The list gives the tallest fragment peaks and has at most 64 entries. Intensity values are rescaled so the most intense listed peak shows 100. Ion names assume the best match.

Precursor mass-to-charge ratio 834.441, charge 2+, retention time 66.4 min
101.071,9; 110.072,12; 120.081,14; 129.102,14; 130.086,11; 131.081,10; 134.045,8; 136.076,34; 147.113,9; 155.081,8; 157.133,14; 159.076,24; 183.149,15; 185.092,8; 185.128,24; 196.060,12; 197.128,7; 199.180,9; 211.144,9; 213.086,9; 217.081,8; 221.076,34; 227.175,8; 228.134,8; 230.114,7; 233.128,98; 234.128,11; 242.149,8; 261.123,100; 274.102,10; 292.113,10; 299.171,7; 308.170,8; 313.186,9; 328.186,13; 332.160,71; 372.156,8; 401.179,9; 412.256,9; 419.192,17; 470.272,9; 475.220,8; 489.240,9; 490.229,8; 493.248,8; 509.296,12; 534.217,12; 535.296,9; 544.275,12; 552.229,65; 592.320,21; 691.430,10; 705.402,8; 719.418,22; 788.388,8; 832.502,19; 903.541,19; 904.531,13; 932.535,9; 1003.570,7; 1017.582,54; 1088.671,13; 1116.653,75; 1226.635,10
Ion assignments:
y1	134.045
y2	221.076
y3	292.113
y5	552.229
b2	185.128
b5	412.256
b8	719.418
b9	832.502
b10	903.541
b11	1017.582
b11^2+	509.296
b12	1116.653
y3-H2O	274.102
y5-H2O	534.217
a2	157.133
internal-AVG	228.134
internal-GAI	242.149
internal-LAN	299.171
internal-IGH	308.170
internal-PYA	332.160
internal-PYAS	419.192
H immonium	110.072
Y immonium	136.076
Peptide call: LAVGAIGHLANVPYASD
Probability: 99%
Modifications: none | Theoretical neutral mass: 1666.8679 Da | Matched intensity: 48% | Bond coverage: 10 of 16 | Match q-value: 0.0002 | Source protein: AT02348p (UQCR-C2, Q9VV75) | Position in protein: 422-438 | Organism: Drosophila melanogaster | Neutral mass: 1666.867 Da | Cleavage: one end was not made by the enzyme | Stretches of unproven order: L1-A2, V3-A5, I6-H8, P13-Y14

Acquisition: The analysed material came from Drosophila melanogaster. Digestion: trypsin. The spectra come from Q Exactive, and fragmentation was by HCD.